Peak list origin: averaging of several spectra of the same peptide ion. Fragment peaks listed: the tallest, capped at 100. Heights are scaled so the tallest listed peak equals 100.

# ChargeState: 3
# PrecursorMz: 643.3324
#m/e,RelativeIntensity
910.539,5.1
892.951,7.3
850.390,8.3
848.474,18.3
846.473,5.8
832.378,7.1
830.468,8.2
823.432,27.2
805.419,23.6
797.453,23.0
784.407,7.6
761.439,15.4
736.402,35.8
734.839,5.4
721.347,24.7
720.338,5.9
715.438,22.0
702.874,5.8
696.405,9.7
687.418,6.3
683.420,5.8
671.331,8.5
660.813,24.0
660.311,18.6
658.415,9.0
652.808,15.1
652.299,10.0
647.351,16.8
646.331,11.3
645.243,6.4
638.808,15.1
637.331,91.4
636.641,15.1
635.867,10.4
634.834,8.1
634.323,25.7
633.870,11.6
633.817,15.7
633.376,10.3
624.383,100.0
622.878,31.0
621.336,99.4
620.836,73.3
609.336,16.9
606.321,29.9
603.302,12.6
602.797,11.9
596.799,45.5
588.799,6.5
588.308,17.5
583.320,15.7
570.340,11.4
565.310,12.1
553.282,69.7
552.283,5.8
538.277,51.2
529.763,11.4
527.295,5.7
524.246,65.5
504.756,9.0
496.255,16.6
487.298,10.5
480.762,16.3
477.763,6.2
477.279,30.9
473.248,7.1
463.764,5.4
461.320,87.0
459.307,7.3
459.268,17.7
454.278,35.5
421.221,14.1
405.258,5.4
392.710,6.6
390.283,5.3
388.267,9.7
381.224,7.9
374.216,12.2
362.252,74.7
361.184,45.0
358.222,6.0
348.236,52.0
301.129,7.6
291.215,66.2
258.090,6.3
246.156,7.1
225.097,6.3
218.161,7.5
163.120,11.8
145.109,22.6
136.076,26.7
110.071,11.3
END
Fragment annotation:
291.215,y1 +K(itraq4)
362.252,y2 +A
461.320,y3 +V
624.383,y4 +Y
761.439,y5 +H
381.224,y5^2
848.474,y6 +S
504.756,y7^2 +C(cam)
553.282,y8^2 +P
596.799,y9^2 +S
646.331,y10^2 +V
702.874,y11^2 +I
784.407,y12^2 +Y
246.156,b1 +(itraq4)-T
361.184,b2 +D
524.246,b3 +Y
637.331,b4 +I
736.402,b5 +V
823.432,b6 +S
652.808,b10^2
830.468,y6-18
805.419,b6-18
218.161,a1
496.255,a3
609.336,a4
225.097,int(SH)
258.090,int(PC(cam))
301.129,int(HY)
645.243,int(PC(cam)SHY)
110.071,imm(H)
136.076,imm(Y)
145.109,tag ion
Best match: (itraq4)-TDYIVSPC(cam)SHYVAK(itraq4) (prob. 99%)
Mods: an iTRAQ 4-plex tag on the N-terminus, carbamidomethylation on C8 and an iTRAQ 4-plex tag on K14; Molecular formula: C81[13C]6H134N20[15N]2O25S; Share of listed intensity explained: 49%; Bond coverage: 13 of 13

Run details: The specimen is from Plasmodium falciparum. How were the ions fragmented? By HCD.